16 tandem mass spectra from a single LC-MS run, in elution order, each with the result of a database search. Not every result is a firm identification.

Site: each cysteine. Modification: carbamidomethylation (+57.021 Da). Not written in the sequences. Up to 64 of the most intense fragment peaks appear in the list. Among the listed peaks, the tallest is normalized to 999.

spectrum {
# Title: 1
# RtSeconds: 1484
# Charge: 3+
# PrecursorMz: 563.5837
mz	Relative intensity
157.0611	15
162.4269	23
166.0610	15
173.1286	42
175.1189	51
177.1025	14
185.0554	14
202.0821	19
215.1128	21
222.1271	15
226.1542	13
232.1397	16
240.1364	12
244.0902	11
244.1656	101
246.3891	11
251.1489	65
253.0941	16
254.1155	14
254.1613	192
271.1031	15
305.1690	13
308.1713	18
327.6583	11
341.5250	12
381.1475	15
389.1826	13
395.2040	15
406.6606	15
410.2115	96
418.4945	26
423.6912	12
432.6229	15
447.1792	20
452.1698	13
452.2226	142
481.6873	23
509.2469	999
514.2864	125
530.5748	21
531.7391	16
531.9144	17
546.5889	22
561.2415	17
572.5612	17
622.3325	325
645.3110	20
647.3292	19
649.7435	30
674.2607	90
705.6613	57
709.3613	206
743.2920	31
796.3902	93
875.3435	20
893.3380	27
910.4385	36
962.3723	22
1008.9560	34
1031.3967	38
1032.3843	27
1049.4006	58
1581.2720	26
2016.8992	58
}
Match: RPSS(+79.97)PSSNSSLGGYGR 0.75; RPS(+79.97)SPSSNSSLGGYGR 0.20
These differ only in where the modification sits.
Peak identities for the first candidate:
* 175.12 = y1
* 202.08 = SN internal
* 215.11 = y2-NH3
* 232.14 = y2
* 254.16 = b2
* 381.15 = b7-H2O++
* 395.20 = y3
* 410.21 = b4-H3PO4
* 447.18 = b8++
* 452.22 = y4
* 481.69 = b9-H2O++
* 509.25 = y5
* 622.33 = y6
* 674.26 = b6-H2O
* 709.36 = y7
* 796.39 = y8
* 875.34 = b8-H2O
* 910.44 = y9
* 962.37 = b9-H2O
* 1049.40 = b10-H2O

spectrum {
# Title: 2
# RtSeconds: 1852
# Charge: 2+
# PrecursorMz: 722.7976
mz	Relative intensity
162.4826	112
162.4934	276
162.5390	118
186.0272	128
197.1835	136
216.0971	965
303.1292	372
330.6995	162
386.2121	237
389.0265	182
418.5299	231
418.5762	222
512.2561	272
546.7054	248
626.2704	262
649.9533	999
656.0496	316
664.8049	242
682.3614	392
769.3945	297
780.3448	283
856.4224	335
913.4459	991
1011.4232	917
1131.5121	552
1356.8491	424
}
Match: TNSMGSSGLGS(+79.97)PNR 0.99
Peak identities:
* 216.10 = b2
* 303.13 = b3
* 386.21 = y3
* 512.26 = y5-H3PO4
* 682.36 = y7-H3PO4
* 769.39 = y8-H3PO4
* 780.34 = y7
* 856.42 = y9-H3PO4
* 913.45 = y10-H3PO4
* 1011.42 = y10
* 1131.51 = y12-H3PO4

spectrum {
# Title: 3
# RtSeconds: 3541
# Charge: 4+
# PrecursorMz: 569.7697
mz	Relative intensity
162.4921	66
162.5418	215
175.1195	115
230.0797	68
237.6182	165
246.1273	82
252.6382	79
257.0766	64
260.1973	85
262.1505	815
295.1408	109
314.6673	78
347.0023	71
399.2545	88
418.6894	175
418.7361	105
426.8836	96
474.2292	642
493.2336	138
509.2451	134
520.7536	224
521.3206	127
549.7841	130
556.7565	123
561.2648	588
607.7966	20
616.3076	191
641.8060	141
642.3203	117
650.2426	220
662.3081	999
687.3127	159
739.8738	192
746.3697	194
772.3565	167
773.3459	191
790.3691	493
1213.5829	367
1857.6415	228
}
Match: NKEHFVETLDCLQTSPDSR 0.99
Peak identities:
* 175.12 = y1
* 237.62 = y4++
* 262.15 = y2
* 474.23 = y4
* 493.23 = b8++
* 509.25 = b4
* 549.78 = b9++
* 561.26 = y5
* 662.31 = y6
* 687.31 = b11++
* 772.36 = y7-H2O
* 773.35 = y7-NH3
* 790.37 = y7
* 1213.58 = b10

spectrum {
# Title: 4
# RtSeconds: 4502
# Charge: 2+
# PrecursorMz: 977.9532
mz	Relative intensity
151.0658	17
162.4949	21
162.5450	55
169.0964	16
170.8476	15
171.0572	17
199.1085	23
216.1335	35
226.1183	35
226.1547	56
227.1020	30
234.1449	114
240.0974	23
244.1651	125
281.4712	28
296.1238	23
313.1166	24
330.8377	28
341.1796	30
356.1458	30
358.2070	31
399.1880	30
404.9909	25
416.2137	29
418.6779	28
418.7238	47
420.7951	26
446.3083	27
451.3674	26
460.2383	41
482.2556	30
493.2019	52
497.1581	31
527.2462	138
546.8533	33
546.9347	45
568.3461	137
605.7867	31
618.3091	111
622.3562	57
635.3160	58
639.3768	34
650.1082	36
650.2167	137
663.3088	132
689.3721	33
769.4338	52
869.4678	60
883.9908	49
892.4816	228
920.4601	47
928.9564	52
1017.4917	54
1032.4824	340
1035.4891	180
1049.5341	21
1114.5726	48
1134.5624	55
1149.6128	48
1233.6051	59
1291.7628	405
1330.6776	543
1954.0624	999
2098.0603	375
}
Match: T(+79.97)LSDQPVVDTATATEQAK 0.70; TLS(+79.97)DQPVVDTATATEQAK 0.20
These differ only in where the modification sits.
Peak identities for the first candidate:
* 399.19 = b4-H3PO4
* 497.16 = b4
* 527.25 = b5-H3PO4
* 920.46 = y9
* 928.96 = p-H3PO4++
* 1017.49 = y10-H2O
* 1035.49 = y10
* 1134.56 = y11
* 1233.61 = y12
* 1330.68 = y13
Probably co-isolated: VAPEEHPVLLTEAPLNPK [z=2] - y2 244.17, y3 358.21, y5 568.35, y6 639.38, b6 663.31, y8 869.47, y12 1291.76

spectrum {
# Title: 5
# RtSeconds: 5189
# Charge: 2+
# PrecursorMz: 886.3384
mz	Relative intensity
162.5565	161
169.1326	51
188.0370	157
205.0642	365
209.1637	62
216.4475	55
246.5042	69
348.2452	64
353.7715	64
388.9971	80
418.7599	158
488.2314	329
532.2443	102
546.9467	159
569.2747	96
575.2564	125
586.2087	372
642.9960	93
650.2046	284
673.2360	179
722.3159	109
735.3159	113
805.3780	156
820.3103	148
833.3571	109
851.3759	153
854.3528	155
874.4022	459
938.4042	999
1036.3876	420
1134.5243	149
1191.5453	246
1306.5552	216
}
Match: GM(+15.99)YDGPVSEFSPM(+15.99)S(+79.97)R 0.99
Peak identities:
* 205.06 = b2
* 488.23 = y4-H3PO4
* 586.21 = y4
* 673.24 = y5
* 820.31 = y6
* 851.38 = y7-H3PO4
* 938.40 = y8-H3PO4
* 1036.39 = y8
* 1134.52 = y10-H3PO4
* 1191.55 = y11-H3PO4

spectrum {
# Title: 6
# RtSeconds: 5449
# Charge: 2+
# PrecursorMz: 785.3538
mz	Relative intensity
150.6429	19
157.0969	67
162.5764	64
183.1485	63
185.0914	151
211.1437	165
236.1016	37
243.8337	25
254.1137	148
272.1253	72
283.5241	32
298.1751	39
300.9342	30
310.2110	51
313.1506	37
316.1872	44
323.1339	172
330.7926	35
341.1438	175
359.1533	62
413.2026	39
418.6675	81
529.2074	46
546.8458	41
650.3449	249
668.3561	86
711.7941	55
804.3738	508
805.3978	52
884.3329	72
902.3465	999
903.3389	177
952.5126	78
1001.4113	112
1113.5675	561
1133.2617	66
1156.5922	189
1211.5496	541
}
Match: SPSSPIVPSCFS(+79.97)PK 0.85
Peak identities:
* 157.10 = a2
* 183.15 = PI-CO internal
* 185.09 = b2
* 211.14 = PI internal
* 254.11 = b3-H2O
* 272.13 = b3
* 298.18 = SPI internal
* 310.21 = PIV internal
* 341.14 = b4-H2O
* 359.15 = b4
* 650.34 = b7-H2O
* 668.36 = b7
* 804.37 = y7-H3PO4
* 884.33 = y7-H2O
* 902.35 = y7
* 1001.41 = y8
* 1113.57 = y10-H3PO4
* 1211.55 = y10

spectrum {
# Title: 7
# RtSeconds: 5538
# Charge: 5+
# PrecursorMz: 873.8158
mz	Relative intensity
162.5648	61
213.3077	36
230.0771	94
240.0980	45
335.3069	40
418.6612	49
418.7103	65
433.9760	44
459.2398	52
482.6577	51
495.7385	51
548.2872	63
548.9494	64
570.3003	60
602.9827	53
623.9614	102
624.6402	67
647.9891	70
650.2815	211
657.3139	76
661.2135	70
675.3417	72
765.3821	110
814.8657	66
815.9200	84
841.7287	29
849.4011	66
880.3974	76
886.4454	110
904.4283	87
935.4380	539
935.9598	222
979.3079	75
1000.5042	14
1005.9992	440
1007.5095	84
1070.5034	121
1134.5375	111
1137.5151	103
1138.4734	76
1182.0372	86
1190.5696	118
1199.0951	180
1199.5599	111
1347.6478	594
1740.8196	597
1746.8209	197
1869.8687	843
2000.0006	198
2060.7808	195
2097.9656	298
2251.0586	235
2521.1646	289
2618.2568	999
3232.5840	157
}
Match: LRAGS(+79.97)LHKHELAEAM(+15.99)EVEQEGLVEHQPLEQDDLNFEK 0.90
Peak identities:
* 495.74 = y8-H2O++
* 623.96 = b16+++
* 765.38 = y6
* 880.40 = y7
* 886.45 = b16-H3PO4++
* 935.44 = b16++
* 1000.50 = b18-H3PO4++
* 1006.00 = y17++
* 1070.50 = y18++
* 1134.54 = y19++
* 1137.52 = y9
* 1190.57 = y20-NH3++
* 1347.65 = y11
* 1740.82 = b15
* 1869.87 = b16
* 2000.00 = b18-H3PO4
* 2097.97 = b18
* 2251.06 = y19-NH3

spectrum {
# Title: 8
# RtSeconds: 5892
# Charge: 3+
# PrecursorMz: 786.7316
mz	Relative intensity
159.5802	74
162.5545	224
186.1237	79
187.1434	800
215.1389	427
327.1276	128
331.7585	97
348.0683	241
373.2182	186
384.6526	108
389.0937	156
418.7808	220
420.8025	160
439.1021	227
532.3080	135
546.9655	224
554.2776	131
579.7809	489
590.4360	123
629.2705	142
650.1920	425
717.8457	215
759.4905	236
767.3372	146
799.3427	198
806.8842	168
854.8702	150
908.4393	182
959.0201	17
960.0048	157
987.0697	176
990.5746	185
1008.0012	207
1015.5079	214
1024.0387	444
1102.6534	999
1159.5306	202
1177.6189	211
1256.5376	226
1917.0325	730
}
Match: TLEPVRPPVIPNDYVQS(+79.97)PTR 0.90
Peak identities:
* 187.14 = a2
* 215.14 = b2
* 327.13 = PND internal
* 373.22 = y3
* 579.78 = y10-H3PO4++
* 767.34 = y6
* 959.02 = y17-H3PO4++
* 1008.00 = y17++
* 1102.65 = b10
* 1256.54 = y10
* 1917.03 = y17-H3PO4

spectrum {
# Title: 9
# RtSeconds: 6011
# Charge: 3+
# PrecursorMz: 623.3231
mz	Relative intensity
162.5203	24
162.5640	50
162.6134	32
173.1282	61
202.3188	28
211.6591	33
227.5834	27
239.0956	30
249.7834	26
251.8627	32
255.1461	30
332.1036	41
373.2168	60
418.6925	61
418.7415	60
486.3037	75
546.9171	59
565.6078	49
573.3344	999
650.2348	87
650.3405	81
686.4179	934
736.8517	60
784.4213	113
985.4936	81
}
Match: S(+79.97)ISKDSLASNVISITPR 0.35; SISKDS(+79.97)LASNVISITPR 0.30; SIS(+79.97)KDSLASNVISITPR 0.20; SISKDSLAS(+79.97)NVISITPR 0.05
These differ only in where the modification sits.
Peak identities for the first candidate:
* 255.15 = y2-NH3
* 373.22 = y3
* 486.30 = y4
* 573.33 = y5
* 686.42 = y6
* 784.42 = b8-H3PO4
* 985.49 = b10-H3PO4

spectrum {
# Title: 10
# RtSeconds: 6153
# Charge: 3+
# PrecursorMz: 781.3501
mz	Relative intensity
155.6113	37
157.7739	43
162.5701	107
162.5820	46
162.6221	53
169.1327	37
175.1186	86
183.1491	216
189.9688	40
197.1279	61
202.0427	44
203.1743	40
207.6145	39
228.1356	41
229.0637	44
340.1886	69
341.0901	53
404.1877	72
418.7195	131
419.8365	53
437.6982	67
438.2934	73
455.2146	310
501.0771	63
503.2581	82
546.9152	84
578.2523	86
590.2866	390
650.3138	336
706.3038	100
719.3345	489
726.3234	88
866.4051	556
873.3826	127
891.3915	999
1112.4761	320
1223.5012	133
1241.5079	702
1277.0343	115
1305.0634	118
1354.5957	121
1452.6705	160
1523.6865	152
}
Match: EHPDVQGQPIEDMFESVNDR 0.99
Peak identities:
* 175.12 = y1
* 228.14 = VQ internal
* 340.19 = PIE internal
* 404.19 = y3
* 455.21 = PIED internal
* 503.26 = y4
* 578.25 = b5
* 590.29 = y5
* 706.30 = b6
* 719.33 = y6
* 726.32 = y12++
* 866.41 = y7
* 873.38 = b8-H2O
* 891.39 = b8
* 1112.48 = y9
* 1223.50 = y10-H2O
* 1241.51 = y10
* 1354.60 = y11

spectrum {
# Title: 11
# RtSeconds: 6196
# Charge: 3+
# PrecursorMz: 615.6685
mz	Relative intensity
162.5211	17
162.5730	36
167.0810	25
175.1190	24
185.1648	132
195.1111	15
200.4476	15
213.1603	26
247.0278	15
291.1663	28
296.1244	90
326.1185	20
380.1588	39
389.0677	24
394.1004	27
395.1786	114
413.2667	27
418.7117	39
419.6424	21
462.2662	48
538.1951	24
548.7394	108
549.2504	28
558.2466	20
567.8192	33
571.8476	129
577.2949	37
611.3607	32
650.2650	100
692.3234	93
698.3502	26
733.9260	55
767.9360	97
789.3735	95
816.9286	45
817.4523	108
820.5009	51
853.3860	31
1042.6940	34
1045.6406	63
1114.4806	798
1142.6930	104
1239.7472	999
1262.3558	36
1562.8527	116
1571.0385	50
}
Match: LVS(+79.97)PEPPPKGFLVIGSK 0.90
Peak identities:
* 185.16 = a2
* 195.11 = PP internal
* 213.16 = b2
* 291.17 = y3
* 380.16 = b3
* 394.10 = S(+79.97)PE internal
* 571.85 = y11++
* 767.94 = y15-H3PO4++
* 816.93 = y15++
* 820.50 = y8
* 1045.64 = y10
* 1142.69 = y11
* 1239.75 = y12

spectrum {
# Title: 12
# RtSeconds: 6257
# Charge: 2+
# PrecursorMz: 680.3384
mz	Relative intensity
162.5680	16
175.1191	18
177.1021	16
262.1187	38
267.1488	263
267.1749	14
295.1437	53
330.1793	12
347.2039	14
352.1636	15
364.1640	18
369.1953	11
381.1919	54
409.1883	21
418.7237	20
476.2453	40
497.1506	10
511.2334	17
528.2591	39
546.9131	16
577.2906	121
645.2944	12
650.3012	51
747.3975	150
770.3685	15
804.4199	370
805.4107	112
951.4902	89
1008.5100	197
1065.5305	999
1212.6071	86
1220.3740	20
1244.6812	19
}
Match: FFGGFGGLTETAR 0.99
Peak identities:
* 175.12 = y1
* 262.12 = FGG internal
* 267.15 = a2
* 295.14 = b2
* 330.18 = y3-NH3
* 347.20 = y3
* 352.16 = b3
* 381.19 = a4
* 409.19 = b4
* 476.25 = y4
* 577.29 = y5
* 747.40 = y7
* 804.42 = y8
* 951.49 = y9
* 1008.51 = y10
* 1065.53 = y11
* 1212.61 = y12

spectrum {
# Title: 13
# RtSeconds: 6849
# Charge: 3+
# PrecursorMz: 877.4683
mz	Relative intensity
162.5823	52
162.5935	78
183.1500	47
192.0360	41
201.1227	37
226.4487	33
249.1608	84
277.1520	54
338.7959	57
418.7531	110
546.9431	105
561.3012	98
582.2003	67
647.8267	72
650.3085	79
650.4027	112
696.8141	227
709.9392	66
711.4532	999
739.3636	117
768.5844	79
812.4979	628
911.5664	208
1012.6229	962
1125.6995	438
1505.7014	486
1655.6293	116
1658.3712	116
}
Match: YIEKAS(+79.97)PLHESGIITVTPAAAILR 0.80; YIEKASPLHES(+79.97)GIITVTPAAAILR 0.10
These differ only in where the modification sits.
Peak identities for the first candidate:
* 201.12 = TV internal
* 249.16 = a2
* 277.15 = b2
* 647.83 = b12-H3PO4++
* 696.81 = b12++
* 711.45 = y7
* 812.50 = y8
* 911.57 = y9
* 1012.62 = y10
* 1125.70 = y11
* 1505.70 = b13

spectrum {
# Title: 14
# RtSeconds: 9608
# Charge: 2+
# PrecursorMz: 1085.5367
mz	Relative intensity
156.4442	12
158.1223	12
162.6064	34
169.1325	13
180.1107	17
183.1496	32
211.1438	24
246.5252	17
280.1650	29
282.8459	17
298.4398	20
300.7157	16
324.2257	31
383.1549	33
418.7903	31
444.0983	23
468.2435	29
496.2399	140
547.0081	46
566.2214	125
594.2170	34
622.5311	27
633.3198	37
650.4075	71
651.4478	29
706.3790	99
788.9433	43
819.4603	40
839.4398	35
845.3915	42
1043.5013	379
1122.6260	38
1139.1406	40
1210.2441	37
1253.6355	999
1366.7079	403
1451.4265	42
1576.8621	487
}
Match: TDS(+79.97)PLPILPLPTPDVETER 0.75; T(+79.97)DSPLPILPLPTPDVETER 0.15
These differ only in where the modification sits.
Peak identities for the first candidate:
* 183.15 = PL-CO internal
* 211.14 = PL internal
* 324.23 = LPI internal
* 383.15 = b4-H3PO4
* 496.24 = b5-H3PO4
* 566.22 = a5
* 594.22 = b5
* 633.32 = y5
* 706.38 = b7-H3PO4
* 788.94 = y14++
* 819.46 = b8-H3PO4
* 845.39 = y7
* 1043.50 = y9
* 1253.64 = y11
* 1366.71 = y12
* 1576.86 = y14

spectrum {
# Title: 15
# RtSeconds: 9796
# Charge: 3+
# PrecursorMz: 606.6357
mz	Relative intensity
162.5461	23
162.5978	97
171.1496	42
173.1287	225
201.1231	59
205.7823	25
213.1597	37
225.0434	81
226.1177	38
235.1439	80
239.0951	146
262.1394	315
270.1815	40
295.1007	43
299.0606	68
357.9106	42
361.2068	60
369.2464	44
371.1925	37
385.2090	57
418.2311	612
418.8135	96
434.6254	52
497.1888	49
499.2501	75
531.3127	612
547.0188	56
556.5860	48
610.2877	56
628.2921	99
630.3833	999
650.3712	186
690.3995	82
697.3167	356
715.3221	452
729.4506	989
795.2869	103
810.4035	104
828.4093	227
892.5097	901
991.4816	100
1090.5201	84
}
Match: SLS(+79.97)TAGESLYVVLGVDK 0.50; SLST(+79.97)AGESLYVVLGVDK 0.35; S(+79.97)LSTAGESLYVVLGVDK 0.10
These differ only in where the modification sits.
Peak identities for the first candidate:
* 173.13 = a2
* 201.12 = b2
* 213.16 = VL internal
* 262.14 = y2
* 270.18 = VLG internal
* 361.21 = y3
* 369.25 = VVLG internal
* 371.19 = b4-H3PO4
* 385.21 = LGVD internal
* 418.23 = y4
* 499.25 = b6-H3PO4
* 531.31 = y5
* 628.29 = b7-H3PO4
* 630.38 = y6
* 715.32 = b8-H3PO4
* 729.45 = y7
* 795.29 = b8-H2O
* 828.41 = b9-H3PO4
* 892.51 = y8
* 991.48 = b10-H3PO4

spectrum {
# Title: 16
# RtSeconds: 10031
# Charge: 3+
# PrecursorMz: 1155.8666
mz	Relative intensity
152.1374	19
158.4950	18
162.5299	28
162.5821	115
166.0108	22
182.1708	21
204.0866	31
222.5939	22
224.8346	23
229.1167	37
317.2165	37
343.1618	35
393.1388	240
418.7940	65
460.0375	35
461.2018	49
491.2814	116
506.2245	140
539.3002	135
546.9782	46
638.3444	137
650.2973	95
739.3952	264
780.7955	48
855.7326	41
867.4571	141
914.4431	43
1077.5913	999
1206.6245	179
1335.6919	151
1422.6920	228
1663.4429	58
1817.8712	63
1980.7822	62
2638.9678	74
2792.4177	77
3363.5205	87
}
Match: YNDLLTLDDLENLTS(+79.97)DQSEEPLQTFSSGLK 0.40; YNDLLT(+79.97)LDDLENLTSDQSEEPLQTFSSGLK 0.25; YNDLLTLDDLENLT(+79.97)SDQSEEPLQTFSSGLK 0.20
These differ only in where the modification sits.
Peak identities for the first candidate:
* 229.12 = DL internal
* 317.22 = y3
* 343.16 = NDL internal
* 393.14 = b3
* 491.28 = y5
* 506.22 = b4
* 539.30 = y10++
* 638.34 = y6
* 739.40 = y7
* 867.46 = y8
* 1077.59 = y10
* 1206.62 = y11
* 1335.69 = y12
* 1422.69 = y13
* 1817.87 = b16-H3PO4

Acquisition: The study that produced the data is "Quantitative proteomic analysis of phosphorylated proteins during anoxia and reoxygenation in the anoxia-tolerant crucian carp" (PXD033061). organism=Carassius carassius. Experimental condition: material: brain; extract: phosphopeptides (TiO2 enrichment). The proteins were cleaved with trypsin. Spectra were acquired on Q Exactive.